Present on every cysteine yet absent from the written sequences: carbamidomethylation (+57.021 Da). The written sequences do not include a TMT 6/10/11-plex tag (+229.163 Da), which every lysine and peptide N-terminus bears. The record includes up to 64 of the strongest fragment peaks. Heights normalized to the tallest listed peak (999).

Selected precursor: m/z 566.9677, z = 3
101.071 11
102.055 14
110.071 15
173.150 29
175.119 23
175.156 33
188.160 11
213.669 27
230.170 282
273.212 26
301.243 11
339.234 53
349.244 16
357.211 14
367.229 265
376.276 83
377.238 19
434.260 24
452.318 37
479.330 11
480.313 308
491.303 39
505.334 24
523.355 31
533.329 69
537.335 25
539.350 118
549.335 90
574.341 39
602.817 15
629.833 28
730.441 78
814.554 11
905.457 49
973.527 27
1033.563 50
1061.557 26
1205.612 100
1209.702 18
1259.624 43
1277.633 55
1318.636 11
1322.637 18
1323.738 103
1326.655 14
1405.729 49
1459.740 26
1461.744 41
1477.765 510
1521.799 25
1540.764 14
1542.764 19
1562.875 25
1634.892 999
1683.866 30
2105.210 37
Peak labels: 101.07: Imm-Q, 102.06: Imm-E, 230.17: cleaved tag, 349.24: a1, 376.28: y1, 377.24: b1, 434.26: b2, 491.30: y2, 505.33: a3, 533.33: b3, 574.34: y3-64, 730.44: y4-64, 905.46: b6, 973.53: y6-64, 1033.56: a7, 1061.56: b7, 1259.62: b9-64
Candidates:
* FGVEQDRM[Oxidation]DK (confidence 0.90)
Monoisotopic mass: 1697.8813 Da; Precursor error: +0.0 ppm; Backbone bonds with an ion: 7 of 9; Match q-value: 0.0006; From protein: Src substrate cortactin (CTTN, Q14247); Position in protein: 88-97; Protein's organism: Homo sapiens; Stretches of unproven order: E4-D6

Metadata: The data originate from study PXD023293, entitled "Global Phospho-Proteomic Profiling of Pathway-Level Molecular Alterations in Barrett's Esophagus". The biological source of the sample is Homo sapiens. Sample conditions: material: esophageal biopsy; multiplexed: Barrett's esophagus, paired adjacent normal and non-Barrett's control biopsies. The enzyme used for digestion was trypsin. Instrument for these spectra: Q Exactive HF-X. Fragment m/z values are singly charged equivalents where a charge could be assigned, and as recorded otherwise.